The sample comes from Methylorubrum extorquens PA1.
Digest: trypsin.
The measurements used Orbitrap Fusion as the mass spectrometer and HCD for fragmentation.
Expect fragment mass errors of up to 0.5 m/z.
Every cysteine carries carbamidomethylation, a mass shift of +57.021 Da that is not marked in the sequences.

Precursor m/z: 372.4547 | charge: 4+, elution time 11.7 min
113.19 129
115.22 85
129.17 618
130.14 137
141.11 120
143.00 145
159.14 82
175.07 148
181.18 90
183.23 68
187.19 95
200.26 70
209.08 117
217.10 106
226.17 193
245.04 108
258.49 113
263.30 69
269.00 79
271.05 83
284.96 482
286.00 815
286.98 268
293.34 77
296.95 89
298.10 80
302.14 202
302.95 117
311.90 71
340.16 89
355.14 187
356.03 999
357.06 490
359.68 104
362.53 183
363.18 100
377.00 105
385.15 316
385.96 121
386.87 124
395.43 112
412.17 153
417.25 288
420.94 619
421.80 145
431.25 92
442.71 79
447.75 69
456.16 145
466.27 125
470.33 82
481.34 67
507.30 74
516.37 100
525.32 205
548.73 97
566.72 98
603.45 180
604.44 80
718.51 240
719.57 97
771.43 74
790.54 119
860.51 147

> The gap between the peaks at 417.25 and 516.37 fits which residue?
Gap of 99.12 observed, consistent with residue mass 99.07 for valine (V).

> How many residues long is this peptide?
The peptide is 14 residues long.

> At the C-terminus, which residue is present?
Arginine, i.e. R.

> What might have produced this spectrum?
#1 LDKAQAAADSVNKR - almost certain

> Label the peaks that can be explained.
175.07 = y1 +R, 417.25 = y3 +NK, 516.37 = y4 +V, 603.45 = y5 +S, 718.51 = y6 +D, 395.43 = y7++ +A, 860.51 = y8 +A, 466.27 = y9++ +A, 385.15 = b8++, 442.71 = b9++ +D, 771.43 = y7-H2O, 340.16 = b3-NH3, 604.44 = y5 13C, 719.57 = y6 13C